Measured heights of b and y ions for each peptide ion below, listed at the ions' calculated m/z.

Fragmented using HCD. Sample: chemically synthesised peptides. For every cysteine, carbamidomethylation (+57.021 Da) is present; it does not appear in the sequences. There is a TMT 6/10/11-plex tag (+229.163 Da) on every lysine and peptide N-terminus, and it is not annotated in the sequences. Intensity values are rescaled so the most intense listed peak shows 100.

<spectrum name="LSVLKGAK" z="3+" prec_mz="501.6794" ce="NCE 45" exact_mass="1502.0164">
<mz>343.254 376.276 430.286 431.300 447.313 487.842 500.352 504.334 528.863 529.355 537.376 564.381 580.892 642.439 861.592 974.676 1160.777</mz>
<int>50 100 59 20 14 9 8 69 4 46 7 6 16 28 6 5 4</int>
<assignment>"b1" "y1" "b2" "y4(2+)" "y2" "y5(2+)" "b5(2+)" "y3" "b6(2+)" "b3" "y6(2+)" "b7(2+)" "y7(2+)" "b4" "y4" "y5" "y7"</assignment>
</spectrum>

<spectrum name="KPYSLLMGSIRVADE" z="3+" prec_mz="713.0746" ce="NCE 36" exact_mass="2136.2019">
<mz>148.060 263.087 294.218 424.276 467.792 524.334 580.876 587.428 646.396 674.907 718.423 789.410 846.432 977.472 1090.556 1290.672 1550.788</mz>
<int>6 6 50 19 69 100 81 25 25 19 25 6 50 50 25 6 12</int>
<assignment>"y1" "y2" "b1(2+)" "b3(2+)" "b4(2+)" "b5(2+)" "b6(2+)" "b1" "b7(2+)" "b8(2+)" "b9(2+)" "y7" "y8" "y9" "y10" "y12" "y14"</assignment>
</spectrum>

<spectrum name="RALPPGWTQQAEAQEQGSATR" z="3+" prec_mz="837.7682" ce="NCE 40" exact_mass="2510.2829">
<mz>175.119 193.639 276.167 334.226 347.204 382.753 386.271 411.263 434.236 457.308 491.257 504.303 554.827 570.393 618.856 619.316 667.445 682.885 718.404 748.358 782.925 821.519 876.417 947.454 1007.599 1076.497 1108.646 1147.534 1236.705 1275.592 1403.651</mz>
<int>93 11 14 44 13 16 34 37 13 33 53 47 40 86 37 61 10 39 11 39 10 73 49 100 21 73 17 94 14 43 10</int>
<assignment>"y1" "b1(2+)" "y2" "b4(2+)" "y3" "b5(2+)" "b1" "b6(2+)" "y4" "b2" "y5" "b7(2+)" "b8(2+)" "b3" "b9(2+)" "y6" "b4" "b10(2+)" "b11(2+)" "y7" "b12(2+)" "b6" "y8" "y9" "b7" "y10" "b8" "y11" "b9" "y12" "y13"</assignment>
</spectrum>

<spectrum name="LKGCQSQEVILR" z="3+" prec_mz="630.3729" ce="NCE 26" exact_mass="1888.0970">
<mz>175.119 288.203 343.254 350.760 379.270 401.287 459.286 500.355 523.315 566.831 695.382 744.916 757.457 773.932 801.458 844.489 858.000 972.547 1189.599</mz>
<int>95 4 12 18 5 5 16 30 31 19 100 93 7 24 84 16 73 7 5</int>
<assignment>"y1" "y2" "b1" "b2(2+)" "b3(2+)" "y3" "b4(2+)" "y4" "b5(2+)" "b6(2+)" "b8(2+)" "b9(2+)" "y6" "y11(2+)" "b10(2+)" "y7" "b11(2+)" "y8" "y10"</assignment>
</spectrum>

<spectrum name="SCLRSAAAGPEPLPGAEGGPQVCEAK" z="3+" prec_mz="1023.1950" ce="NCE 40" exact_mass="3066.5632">
<mz>317.202 373.713 376.276 417.229 447.313 452.747 477.233 488.266 523.784 530.787 552.295 576.355 590.317 600.821 665.343 713.869 736.386 746.418 764.885 770.411 818.938 833.450 835.455 847.448 882.967 904.487 947.488 963.513 975.524 975.999 1004.510 1046.561 1060.566 1103.583 1117.587 1174.609 1200.636 1303.651 1329.678 1374.688 1426.731 1431.710 1528.763 1539.815</mz>
<int>6 2 44 1 55 3 8 7 8 4 31 30 7 18 100 62 98 7 9 25 1 4 44 9 2 6 15 8 10 3 5 11 29 31 17 26 4 15 42 5 3 5 16 11</int>
<assignment>"b1" "b4(2+)" "y1" "b5(2+)" "y2" "b6(2+)" "b2" "b7(2+)" "b8(2+)" "y7(2+)" "b9(2+)" "y3" "b3" "b10(2+)" "b11(2+)" "b12(2+)" "y4" "b4" "y13(2+)" "b13(2+)" "b14(2+)" "b5" "y5" "b15(2+)" "b16(2+)" "b6" "b17(2+)" "y6" "b7" "b18(2+)" "b19(2+)" "b8" "y7" "b9" "y8" "y9" "b10" "y10" "b11" "y11" "b12" "y12" "y13" "b13"</assignment>
</spectrum>

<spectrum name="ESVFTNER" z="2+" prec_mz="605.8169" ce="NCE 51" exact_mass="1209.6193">
<mz>175.119 304.162 359.213 418.204 446.245 519.252 545.313 666.321 692.382 793.429 852.421</mz>
<int>72 8 52 4 100 5 55 4 16 2 3</int>
<assignment>"y1" "y2" "b1" "y3" "b2" "y4" "b3" "y5" "b4" "b5" "y7"</assignment>
</spectrum>

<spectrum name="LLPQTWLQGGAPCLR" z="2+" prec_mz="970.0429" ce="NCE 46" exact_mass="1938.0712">
<mz>175.119 288.203 343.254 448.234 456.338 486.258 545.286 616.324 673.345 681.450 730.366 782.497 858.425 968.577 971.509 1157.588 1258.636 1483.747</mz>
<int>19 5 100 1 33 1 12 3 3 5 8 5 4 1 5 3 2 4</int>
<assignment>"y1" "y2" "b1" "y3" "b2" "y9(2+)" "y4" "y5" "y6" "b4" "y7" "b5" "y8" "b6" "y9" "y10" "y11" "y13"</assignment>
</spectrum>

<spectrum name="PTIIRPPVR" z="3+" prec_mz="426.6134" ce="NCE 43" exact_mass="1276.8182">
<mz>175.119 186.124 234.650 274.187 327.223 369.243 371.240 405.774 425.785 428.271 454.300 468.293 476.309 502.826 541.355 624.394 654.439 737.478 951.610</mz>
<int>100 1 9 4 1 3 31 31 3 79 14 84 4 3 41 1 8 1 1</int>
<assignment>"y1" "y3(2+)" "y4(2+)" "y2" "b1" "y6(2+)" "y3" "b5(2+)" "y7(2+)" "b2" "b6(2+)" "y4" "y8(2+)" "b7(2+)" "b3" "y5" "b4" "y6" "y8"</assignment>
</spectrum>

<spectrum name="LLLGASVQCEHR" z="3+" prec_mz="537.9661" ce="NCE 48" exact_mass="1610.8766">
<mz>175.119 312.178 343.254 441.220 456.338 569.422 601.251 626.444 697.481 729.310 784.513 828.378 915.410</mz>
<int>48 41 90 8 100 35 16 64 22 13 8 3 2</int>
<assignment>"y1" "y2" "b1" "y3" "b2" "b3" "y4" "b4" "b5" "y5" "b6" "y6" "y7"</assignment>
</spectrum>

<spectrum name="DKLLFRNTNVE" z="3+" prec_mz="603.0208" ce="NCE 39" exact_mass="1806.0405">
<mz>148.060 247.129 345.197 351.731 361.172 408.273 464.815 538.349 616.400 673.421 723.945 731.933 780.967 815.539 879.432 928.623 992.516 1105.600</mz>
<int>42 23 85 32 2 45 100 74 12 4 8 35 46 3 12 4 10 10</int>
<assignment>"y1" "y2" "b1" "b2(2+)" "y3" "b3(2+)" "b4(2+)" "b5(2+)" "b6(2+)" "b7(2+)" "b8(2+)" "y10(2+)" "b9(2+)" "b3" "y7" "b4" "y8" "y9"</assignment>
</spectrum>